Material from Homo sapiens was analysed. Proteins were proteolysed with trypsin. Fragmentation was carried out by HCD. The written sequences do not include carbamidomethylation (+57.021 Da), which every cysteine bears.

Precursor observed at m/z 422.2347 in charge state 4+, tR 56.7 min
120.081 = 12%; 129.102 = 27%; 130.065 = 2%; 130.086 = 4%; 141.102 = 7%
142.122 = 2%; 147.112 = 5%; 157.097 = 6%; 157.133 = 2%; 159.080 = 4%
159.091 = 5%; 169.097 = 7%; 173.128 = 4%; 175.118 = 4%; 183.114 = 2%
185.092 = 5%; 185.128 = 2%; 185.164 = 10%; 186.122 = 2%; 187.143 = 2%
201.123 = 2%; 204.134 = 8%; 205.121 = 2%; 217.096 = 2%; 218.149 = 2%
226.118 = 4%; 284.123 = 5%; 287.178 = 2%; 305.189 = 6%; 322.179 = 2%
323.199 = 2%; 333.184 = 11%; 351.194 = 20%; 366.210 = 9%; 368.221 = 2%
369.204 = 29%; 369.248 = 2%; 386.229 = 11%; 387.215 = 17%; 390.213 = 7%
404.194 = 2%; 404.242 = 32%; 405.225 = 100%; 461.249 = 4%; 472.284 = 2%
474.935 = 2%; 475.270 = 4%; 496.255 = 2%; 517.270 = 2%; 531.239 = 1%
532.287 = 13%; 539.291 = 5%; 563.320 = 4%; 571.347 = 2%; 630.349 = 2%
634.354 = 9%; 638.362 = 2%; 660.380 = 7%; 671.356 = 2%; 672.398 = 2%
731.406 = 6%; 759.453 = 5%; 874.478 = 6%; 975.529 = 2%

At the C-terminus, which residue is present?
The residue is lysine (K).

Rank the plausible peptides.
VLSPADKTN[Deamidated]VKAAWGK [99%]

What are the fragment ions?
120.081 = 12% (none); 129.102 = 27% (y1-H2O); 130.065 = 2% (none); 130.086 = 4% (y1-NH3); 141.102 = 7% (none)
142.122 = 2% (none); 147.112 = 5% (y1); 157.097 = 6% (none); 157.133 = 2% (none); 159.080 = 4% (none)
159.091 = 5% (immonium W); 169.097 = 7% (none); 173.128 = 4% (none); 175.118 = 4% (none); 183.114 = 2% (none)
185.092 = 5% (none); 185.128 = 2% (none); 185.164 = 10% (a2); 186.122 = 2% (y2-H2O); 187.143 = 2% (none)
201.123 = 2% (none); 204.134 = 8% (y2); 205.121 = 2% (none); 217.096 = 2% (none); 218.149 = 2% (none)
226.118 = 4% (none); 284.123 = 5% (none); 287.178 = 2% (none); 305.189 = 6% (none); 322.179 = 2% (y6-NH3(2+))
323.199 = 2% (none); 333.184 = 11% (none); 351.194 = 20% (none); 366.210 = 9% (none); 368.221 = 2% (none)
369.204 = 29% (none); 369.248 = 2% (none); 386.229 = 11% (none); 387.215 = 17% (none); 390.213 = 7% (y3)
404.194 = 2% (none); 404.242 = 32% (none); 405.225 = 100% (none); 461.249 = 4% (y4); 472.284 = 2% (none)
474.935 = 2% (none); 475.270 = 4% (none); 496.255 = 2% (none); 517.270 = 2% (none); 531.239 = 1% (none)
532.287 = 13% (y5); 539.291 = 5% (none); 563.320 = 4% (none); 571.347 = 2% (none); 630.349 = 2% (none)
634.354 = 9% (none); 638.362 = 2% (none); 660.380 = 7% (y6); 671.356 = 2% (none); 672.398 = 2% (none)
731.406 = 6% (none); 759.453 = 5% (y7); 874.478 = 6% (y8); 975.529 = 2% (y9)

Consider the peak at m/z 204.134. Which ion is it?
m/z 204.134 is y2: the last 2 residues (GK), charge 1+.